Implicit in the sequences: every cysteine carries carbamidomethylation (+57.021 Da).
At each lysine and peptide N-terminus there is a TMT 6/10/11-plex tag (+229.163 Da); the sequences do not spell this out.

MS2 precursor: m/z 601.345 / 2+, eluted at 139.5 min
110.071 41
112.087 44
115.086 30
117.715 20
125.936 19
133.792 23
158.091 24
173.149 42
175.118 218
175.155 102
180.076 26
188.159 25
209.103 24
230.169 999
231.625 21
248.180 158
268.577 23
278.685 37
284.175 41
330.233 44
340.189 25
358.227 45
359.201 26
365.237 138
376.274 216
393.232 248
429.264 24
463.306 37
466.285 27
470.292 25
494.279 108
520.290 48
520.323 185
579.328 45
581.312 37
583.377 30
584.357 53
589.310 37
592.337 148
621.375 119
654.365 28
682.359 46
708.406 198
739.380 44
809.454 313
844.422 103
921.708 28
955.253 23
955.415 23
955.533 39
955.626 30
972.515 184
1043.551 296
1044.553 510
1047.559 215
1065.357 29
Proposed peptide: YTSTGSK, probability 99%
PTMs: only the fixed ones; Molecular formula: C47[13C]8H90N10[15N]2O17; Explained intensity: 51%; Cleavages seen: 6 of 6; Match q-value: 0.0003; Measured neutral mass: 1200.675 Da
Peak annotations: 230.169 (whole tag) | 365.237 (a1) | 376.274 (y1) | 393.232 (b1) | 463.306 (y2) | 466.285 (a2) | 494.279 (b2) | 520.323 (y3) | 581.312 (b3) | 592.337 (parent-H2O++) | 621.375 (y4) | 654.365 (a4) | 682.359 (b4) | 708.406 (y5) | 739.380 (b5) | 809.454 (y6)

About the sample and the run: The sample was prepared from Chlamydomonas reinhardtii. The sample: method: TMT 6-plex, Q Exactive Plus. The protease here was trypsin. Fragmentation = HCD.